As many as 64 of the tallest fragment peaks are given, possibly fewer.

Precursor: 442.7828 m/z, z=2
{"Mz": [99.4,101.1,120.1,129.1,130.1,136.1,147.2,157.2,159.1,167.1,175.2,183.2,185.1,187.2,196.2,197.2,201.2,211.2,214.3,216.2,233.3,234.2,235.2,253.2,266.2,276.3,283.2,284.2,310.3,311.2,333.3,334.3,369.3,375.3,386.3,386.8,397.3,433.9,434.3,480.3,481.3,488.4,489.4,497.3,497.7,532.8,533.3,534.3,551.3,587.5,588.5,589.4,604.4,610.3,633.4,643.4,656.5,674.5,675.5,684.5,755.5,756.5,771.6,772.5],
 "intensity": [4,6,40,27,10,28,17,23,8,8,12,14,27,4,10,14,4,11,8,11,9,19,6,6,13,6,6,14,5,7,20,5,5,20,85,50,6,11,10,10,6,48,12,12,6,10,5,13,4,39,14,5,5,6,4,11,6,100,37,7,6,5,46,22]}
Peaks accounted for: 175.2 (y1); 276.3 (y2); 375.3 (y3); 488.4 (y4); 587.5 (y5); 674.5 (y6); 771.6 (y7); 386.3 (y7++); 211.2 (b2); 397.3 (b4); 157.2 (y1-H2O); 656.5 (y6-H2O); 183.2 (a2); 433.9 (p-H2O++); 489.4 (y4 isotope); 588.5 (y5 isotope); 675.5 (y6 isotope); 772.5 (y7 isotope)
Ranking:
  IPSVIVTR (99%)
PTMs: none; Calculated monoisotopic mass: 883.5491 Da; Share of listed intensity explained: 50%; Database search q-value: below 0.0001; Source protein: ATP-dependent dethiobiotin synthetase BioD (bioD, A9A5K8); Protein positions: 138-145; Neutral mass: 883.551 Da; Stretches of unproven order: none

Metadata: Sampled organism(s): Nitrosopumilus maritimus SCM1. Recorded for this sample: strain: SCM1; material: whole cells; medium: trace metal clean medium with 1 mM ammonia. The digesting enzyme was trypsin. Instrument: Orbitrap Fusion. Fragment m/z values are accurate only to about 0.5.